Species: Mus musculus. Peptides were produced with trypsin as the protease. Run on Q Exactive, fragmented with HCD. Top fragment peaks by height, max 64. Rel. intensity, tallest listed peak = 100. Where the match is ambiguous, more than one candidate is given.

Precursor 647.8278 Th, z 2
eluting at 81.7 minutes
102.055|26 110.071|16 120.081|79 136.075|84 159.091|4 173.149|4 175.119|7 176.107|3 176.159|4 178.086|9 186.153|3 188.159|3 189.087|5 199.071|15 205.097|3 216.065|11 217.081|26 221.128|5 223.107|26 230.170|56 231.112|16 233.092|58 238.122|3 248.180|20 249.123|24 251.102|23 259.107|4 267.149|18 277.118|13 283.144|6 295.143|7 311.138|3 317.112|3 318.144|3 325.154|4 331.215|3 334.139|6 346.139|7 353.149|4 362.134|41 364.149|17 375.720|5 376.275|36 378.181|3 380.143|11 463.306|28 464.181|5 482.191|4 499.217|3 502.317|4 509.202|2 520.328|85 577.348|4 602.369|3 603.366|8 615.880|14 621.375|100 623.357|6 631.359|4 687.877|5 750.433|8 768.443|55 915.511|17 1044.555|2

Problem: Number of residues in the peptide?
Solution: A total of 9 residues.

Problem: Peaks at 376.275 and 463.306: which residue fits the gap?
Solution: For a gap of 87.031, the match is serine (S), with residue mass 87.032.

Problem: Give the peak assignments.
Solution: 102.055 E immonium, 120.081 F immonium, 136.075 Y immonium, 189.087 SE-CO internal, 199.071 SE-H2O internal, 217.081 SE internal, 221.128 FT-CO internal, 223.107 a2, 230.170 whole tag, 231.112 FT-H2O internal, 233.092 b2-H2O, 249.123 FT internal, 251.102 b2, 259.107 EF-H2O internal, 267.149 FF-CO internal, 277.118 EF internal, 295.143 FF internal, 346.139 SEF-H2O internal, 362.134 b3-H2O, 364.149 SEF internal, 375.720 y5-H2O^2, 376.275 y1, 380.143 b3, 463.306 y2, 502.317 y3-H2O, 509.202 b4-H2O, 520.328 y3, 603.366 y4-H2O, 621.375 y4, 750.433 y5-H2O, 768.443 y5, 915.511 y6, 1044.555 y7

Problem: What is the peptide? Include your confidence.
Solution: YSEFFTGSK[+229.1629] 99%

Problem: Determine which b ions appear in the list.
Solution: b2 and b3.